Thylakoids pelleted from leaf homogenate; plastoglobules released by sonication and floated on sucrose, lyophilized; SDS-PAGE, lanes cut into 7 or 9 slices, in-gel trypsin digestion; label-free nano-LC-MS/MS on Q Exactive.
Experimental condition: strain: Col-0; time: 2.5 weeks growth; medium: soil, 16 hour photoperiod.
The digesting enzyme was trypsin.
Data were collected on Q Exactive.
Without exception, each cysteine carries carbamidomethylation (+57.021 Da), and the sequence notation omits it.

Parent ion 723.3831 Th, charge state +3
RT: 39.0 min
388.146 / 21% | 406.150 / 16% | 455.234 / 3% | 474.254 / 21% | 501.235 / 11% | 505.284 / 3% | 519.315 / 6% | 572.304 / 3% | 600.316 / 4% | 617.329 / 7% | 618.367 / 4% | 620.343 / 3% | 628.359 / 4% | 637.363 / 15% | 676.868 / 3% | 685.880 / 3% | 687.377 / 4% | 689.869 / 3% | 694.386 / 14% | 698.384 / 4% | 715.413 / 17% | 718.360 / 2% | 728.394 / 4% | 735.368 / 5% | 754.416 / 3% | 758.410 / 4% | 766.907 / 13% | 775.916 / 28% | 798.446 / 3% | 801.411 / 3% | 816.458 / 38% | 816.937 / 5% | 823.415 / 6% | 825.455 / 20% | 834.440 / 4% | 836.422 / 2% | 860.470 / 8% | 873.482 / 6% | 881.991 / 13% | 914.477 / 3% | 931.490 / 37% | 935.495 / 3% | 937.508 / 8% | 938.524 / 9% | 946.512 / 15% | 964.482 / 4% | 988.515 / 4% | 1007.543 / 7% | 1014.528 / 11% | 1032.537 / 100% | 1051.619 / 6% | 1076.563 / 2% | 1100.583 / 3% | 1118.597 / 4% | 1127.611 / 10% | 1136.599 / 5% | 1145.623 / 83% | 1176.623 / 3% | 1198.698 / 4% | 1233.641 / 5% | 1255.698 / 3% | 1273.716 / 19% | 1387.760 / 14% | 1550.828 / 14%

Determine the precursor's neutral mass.
First m/z − 1.00728, then × 3: 2167.127 Da.

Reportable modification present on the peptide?
Nope.

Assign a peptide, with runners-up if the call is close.
EFELVYNKLTDTQLAEVR [confident]

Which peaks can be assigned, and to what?
mz,ion
715.413,y6
816.458,y7
931.490,y8
1032.537,y9
1145.623,y10
1273.716,y11
637.363,y11^2
1387.760,y12
694.386,y12^2
1550.828,y13
775.916,y13^2
825.455,y14^2
881.991,y15^2
946.512,y16^2
1136.599,b9
698.384,y6-NH3
798.446,y7-H2O
1014.528,y9-H2O
1127.611,y10-H2O
1255.698,y11-H2O
628.359,y11-H2O^2
766.907,y13-H2O^2
816.937,y14-NH3^2
873.482,y15-NH3^2
937.508,y16-H2O^2
501.235,b4-H2O
1118.597,b9-H2O
718.360,b12-H2O^2
988.515,b17-H2O^2

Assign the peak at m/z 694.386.
Identity of m/z 694.386: y12^2 - the last 12 residues (NKLTDTQLAEVR), charge 2+.